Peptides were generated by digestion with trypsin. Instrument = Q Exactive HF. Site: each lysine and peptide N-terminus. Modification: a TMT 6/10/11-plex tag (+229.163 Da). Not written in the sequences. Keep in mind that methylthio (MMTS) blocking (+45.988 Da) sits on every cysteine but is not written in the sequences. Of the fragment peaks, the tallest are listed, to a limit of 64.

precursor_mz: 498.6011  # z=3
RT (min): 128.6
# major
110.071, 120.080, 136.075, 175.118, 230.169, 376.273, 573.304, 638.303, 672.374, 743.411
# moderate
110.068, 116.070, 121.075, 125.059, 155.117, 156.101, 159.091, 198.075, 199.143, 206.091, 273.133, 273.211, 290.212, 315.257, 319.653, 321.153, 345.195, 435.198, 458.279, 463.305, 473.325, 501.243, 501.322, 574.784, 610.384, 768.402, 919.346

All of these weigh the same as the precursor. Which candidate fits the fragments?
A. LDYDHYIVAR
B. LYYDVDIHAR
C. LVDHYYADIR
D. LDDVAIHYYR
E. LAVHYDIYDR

D (LDDVAIHYYR).

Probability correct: 0.99
Explained peaks: imm H at 110.071, imm Y at 136.075, y1 at 175.118, intact tag at 230.169, a1 at 315.257, y4^2 at 319.653, y2-NH3 at 321.153, b2 at 458.279, y3 at 501.243, b3 at 573.304, y4 at 638.303, b4 at 672.374, b5 at 743.411